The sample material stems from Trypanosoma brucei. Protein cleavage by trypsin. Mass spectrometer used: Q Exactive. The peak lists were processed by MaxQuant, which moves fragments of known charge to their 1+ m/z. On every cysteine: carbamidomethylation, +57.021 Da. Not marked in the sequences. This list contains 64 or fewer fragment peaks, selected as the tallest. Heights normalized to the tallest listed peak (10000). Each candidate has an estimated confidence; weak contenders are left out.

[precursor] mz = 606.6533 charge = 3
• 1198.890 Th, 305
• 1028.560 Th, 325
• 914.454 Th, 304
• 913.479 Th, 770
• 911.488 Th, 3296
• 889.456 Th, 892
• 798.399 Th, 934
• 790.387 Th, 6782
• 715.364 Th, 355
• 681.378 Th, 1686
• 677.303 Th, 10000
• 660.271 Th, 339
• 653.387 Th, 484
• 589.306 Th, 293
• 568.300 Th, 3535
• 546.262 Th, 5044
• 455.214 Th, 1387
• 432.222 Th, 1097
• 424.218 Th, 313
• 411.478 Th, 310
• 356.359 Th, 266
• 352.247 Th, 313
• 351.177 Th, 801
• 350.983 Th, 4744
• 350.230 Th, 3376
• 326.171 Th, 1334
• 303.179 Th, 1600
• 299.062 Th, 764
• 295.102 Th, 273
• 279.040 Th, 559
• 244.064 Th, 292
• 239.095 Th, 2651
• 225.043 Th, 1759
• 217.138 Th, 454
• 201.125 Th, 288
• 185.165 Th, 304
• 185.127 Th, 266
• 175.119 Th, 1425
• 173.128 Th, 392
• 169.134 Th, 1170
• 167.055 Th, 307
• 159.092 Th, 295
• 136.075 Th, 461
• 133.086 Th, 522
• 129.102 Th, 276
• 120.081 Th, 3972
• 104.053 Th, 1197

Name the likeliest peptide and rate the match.
IPVEELFTVLMNEQR
Estimated probability: 0.99

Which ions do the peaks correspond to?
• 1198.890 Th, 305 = ?
• 1028.560 Th, 325 = b9
• 914.454 Th, 304 = ?
• 913.479 Th, 770 = ?
• 911.488 Th, 3296 = b8-H2O
• 889.456 Th, 892 = y7
• 798.399 Th, 934 = ?
• 790.387 Th, 6782 = y6
• 715.364 Th, 355 = int PVEELF
• 681.378 Th, 1686 = b6
• 677.303 Th, 10000 = y5
• 660.271 Th, 339 = y5-NH3
• 653.387 Th, 484 = a6
• 589.306 Th, 293 = ?
• 568.300 Th, 3535 = b5
• 546.262 Th, 5044 = y4
• 455.214 Th, 1387 = int PVEE
• 432.222 Th, 1097 = y3
• 424.218 Th, 313 = ?
• 411.478 Th, 310 = ?
• 356.359 Th, 266 = ?
• 352.247 Th, 313 = ?
• 351.177 Th, 801 = ?
• 350.983 Th, 4744 = ?
• 350.230 Th, 3376 = ?
• 326.171 Th, 1334 = int PVE
• 303.179 Th, 1600 = y2
• 299.062 Th, 764 = ?
• 295.102 Th, 273 = ?
• 279.040 Th, 559 = ?
• 244.064 Th, 292 = ?
• 239.095 Th, 2651 = ?
• 225.043 Th, 1759 = ?
• 217.138 Th, 454 = ?
• 201.125 Th, 288 = int TV
• 185.165 Th, 304 = ?
• 185.127 Th, 266 = ?
• 175.119 Th, 1425 = y1
• 173.128 Th, 392 = int TV-CO
• 169.134 Th, 1170 = ?
• 167.055 Th, 307 = ?
• 159.092 Th, 295 = ?
• 136.075 Th, 461 = ?
• 133.086 Th, 522 = ?
• 129.102 Th, 276 = ?
• 120.081 Th, 3972 = imm F
• 104.053 Th, 1197 = imm M

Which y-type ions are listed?
y1, y2, y3, y4, y5, y6 and y7.

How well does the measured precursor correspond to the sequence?
Error in ppm: -0.7 (calculated m/z 606.6537).

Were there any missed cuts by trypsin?
None.